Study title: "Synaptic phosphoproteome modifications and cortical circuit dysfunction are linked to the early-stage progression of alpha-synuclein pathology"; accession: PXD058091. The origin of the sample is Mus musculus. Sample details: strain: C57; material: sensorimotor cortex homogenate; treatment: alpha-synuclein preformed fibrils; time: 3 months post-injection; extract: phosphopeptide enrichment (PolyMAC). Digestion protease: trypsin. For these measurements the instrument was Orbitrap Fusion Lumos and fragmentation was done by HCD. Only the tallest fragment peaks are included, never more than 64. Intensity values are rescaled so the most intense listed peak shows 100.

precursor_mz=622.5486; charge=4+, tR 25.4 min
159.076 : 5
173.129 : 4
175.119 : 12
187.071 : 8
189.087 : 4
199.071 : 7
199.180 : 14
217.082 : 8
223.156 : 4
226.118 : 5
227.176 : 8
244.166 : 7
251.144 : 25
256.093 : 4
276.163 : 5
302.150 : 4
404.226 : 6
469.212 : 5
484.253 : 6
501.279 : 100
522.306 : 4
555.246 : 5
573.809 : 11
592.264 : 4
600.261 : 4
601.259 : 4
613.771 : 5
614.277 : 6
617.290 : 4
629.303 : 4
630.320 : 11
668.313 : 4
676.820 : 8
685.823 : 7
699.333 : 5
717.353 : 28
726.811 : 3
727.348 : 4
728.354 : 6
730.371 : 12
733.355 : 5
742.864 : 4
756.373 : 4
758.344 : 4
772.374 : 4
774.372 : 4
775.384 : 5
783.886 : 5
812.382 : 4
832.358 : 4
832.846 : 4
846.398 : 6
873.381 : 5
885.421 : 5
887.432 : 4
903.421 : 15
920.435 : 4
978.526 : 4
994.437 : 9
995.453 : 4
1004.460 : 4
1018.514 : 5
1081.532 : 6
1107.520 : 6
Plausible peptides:
1. IISAHGC(+57.02)KVDN(+0.98)SSLTGESEPQTR	90%
Modifications: carbamidomethylation on C7 and deamidation on N11 | Cleavages seen: 12 of 22 | From protein: Sodium/potassium-transporting ATPase subunit alpha-3 (Atp1a3, Q6PIC6) | Protein positions: 195-217 | Species: Mus musculus | Observed mass: 2486.165 Da | Order not shown by the fragments: S3-H5, G6-S13
Fragment assignments:
159.076 : 5 "internal SA"
173.129 : 4 "unknown"
175.119 : 12 "y1"
187.071 : 8 "internal GE"
189.087 : 4 "internal ES-CO"
199.071 : 7 "internal ES-H2O"
199.180 : 14 "a2"
217.082 : 8 "internal ES"
223.156 : 4 "unknown"
226.118 : 5 "internal PQ"
227.176 : 8 "b2"
244.166 : 7 "unknown"
251.144 : 25 "y4^2"
256.093 : 4 "unknown"
276.163 : 5 "y2"
302.150 : 4 "unknown"
404.226 : 6 "y3"
469.212 : 5 "unknown"
484.253 : 6 "y4-NH3"
501.279 : 100 "y4"
522.306 : 4 "b5"
555.246 : 5 "unknown"
573.809 : 11 "unknown"
592.264 : 4 "unknown"
600.261 : 4 "unknown"
601.259 : 4 "unknown"
613.771 : 5 "unknown"
614.277 : 6 "unknown"
617.290 : 4 "unknown"
629.303 : 4 "unknown"
630.320 : 11 "y5"
668.313 : 4 "unknown"
676.820 : 8 "b13-H2O^2"
685.823 : 7 "b13^2"
699.333 : 5 "unknown"
717.353 : 28 "y6"
726.811 : 3 "unknown"
727.348 : 4 "unknown"
728.354 : 6 "unknown"
730.371 : 12 "unknown"
733.355 : 5 "b14-H2O^2"
742.864 : 4 "unknown"
756.373 : 4 "unknown"
758.344 : 4 "unknown"
772.374 : 4 "unknown"
774.372 : 4 "unknown"
775.384 : 5 "unknown"
783.886 : 5 "b15-H2O^2"
812.382 : 4 "unknown"
832.358 : 4 "unknown"
832.846 : 4 "unknown"
846.398 : 6 "y7"
873.381 : 5 "unknown"
885.421 : 5 "unknown"
887.432 : 4 "unknown"
903.421 : 15 "y8"
920.435 : 4 "b18-H2O^2"
978.526 : 4 "unknown"
994.437 : 9 "unknown"
995.453 : 4 "unknown"
1004.460 : 4 "y9"
1018.514 : 5 "unknown"
1081.532 : 6 "unknown"
1107.520 : 6 "unknown"